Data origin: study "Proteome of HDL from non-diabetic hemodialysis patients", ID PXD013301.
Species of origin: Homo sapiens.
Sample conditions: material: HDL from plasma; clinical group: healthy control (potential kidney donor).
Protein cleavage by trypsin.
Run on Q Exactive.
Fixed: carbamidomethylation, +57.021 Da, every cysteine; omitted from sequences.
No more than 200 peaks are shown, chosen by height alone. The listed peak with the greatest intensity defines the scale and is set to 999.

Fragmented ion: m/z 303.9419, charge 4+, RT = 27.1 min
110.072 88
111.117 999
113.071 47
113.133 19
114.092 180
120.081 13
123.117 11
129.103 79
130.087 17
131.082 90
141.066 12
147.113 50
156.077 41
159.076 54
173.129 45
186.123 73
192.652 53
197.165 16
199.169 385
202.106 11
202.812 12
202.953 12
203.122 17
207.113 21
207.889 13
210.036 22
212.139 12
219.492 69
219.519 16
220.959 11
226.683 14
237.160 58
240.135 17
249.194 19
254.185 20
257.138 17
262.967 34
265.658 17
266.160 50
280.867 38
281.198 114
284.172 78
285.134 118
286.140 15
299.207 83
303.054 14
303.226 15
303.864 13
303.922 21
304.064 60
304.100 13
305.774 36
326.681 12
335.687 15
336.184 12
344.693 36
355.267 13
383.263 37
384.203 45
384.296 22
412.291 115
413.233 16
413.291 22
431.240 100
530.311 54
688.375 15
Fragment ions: 147.113 (y1+); 284.172 (y2+); 431.240 (y3+); 530.311 (y4+); 265.658 (y4++); 688.375 (y6+); 344.693 (y6++); 186.123 (b2+); 299.207 (b3+); 412.291 (b4+); 129.103 (y1-H2O+); 130.087 (y1-NH3+); 266.160 (y2-H2O+); 413.233 (y3-H2O+); 335.687 (y6-H2O++); 281.198 (b3-H2O+); 254.185 (b5-H2O++); 384.296 (a4+); 355.267 (internal KLL); 384.203 (internal VFH); 110.072 (H immonium); 120.081 (F immonium); 413.291 (b4+ M+1)
Call: GKLLIGTVFHK (tentative); alternatively GKILIGTVFHK (tentative)
Observed mass: 1211.738 Da